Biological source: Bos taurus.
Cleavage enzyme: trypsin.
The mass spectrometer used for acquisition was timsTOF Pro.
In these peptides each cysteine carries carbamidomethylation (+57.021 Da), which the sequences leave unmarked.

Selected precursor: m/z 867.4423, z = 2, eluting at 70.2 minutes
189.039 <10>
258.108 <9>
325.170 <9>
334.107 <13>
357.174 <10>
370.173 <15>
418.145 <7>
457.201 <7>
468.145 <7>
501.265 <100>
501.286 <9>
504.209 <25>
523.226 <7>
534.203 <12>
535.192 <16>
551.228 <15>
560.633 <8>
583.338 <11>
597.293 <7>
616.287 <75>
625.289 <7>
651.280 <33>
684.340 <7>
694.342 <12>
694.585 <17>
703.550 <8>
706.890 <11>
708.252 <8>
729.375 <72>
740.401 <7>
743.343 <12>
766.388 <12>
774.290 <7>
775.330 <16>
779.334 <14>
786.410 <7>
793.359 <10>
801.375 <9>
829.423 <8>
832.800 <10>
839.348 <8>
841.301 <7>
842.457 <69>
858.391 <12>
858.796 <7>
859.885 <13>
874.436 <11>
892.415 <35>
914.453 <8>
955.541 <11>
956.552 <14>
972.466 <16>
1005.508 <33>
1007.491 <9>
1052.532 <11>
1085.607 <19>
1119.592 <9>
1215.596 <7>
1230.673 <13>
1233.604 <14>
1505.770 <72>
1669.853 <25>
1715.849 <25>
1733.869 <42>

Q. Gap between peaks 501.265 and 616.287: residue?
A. The gap amounts to 115.022; the matching residue is aspartate (D) at residue mass 115.027.

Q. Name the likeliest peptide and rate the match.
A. VEQM(ox)FQILLDPQEK (99%)

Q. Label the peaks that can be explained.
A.
501.265: y4
616.287: y5
729.375: y6
842.457: y7
955.541: y8
1230.673: y10
1505.770: y12
357.174: b3
504.209: b4
651.280: b5
779.334: b6
892.415: b7
1005.508: b8
1233.604: b10
1215.596: b10-H2O
1733.869: prec
258.108: internal EQ
551.228: internal QM(ox)FQ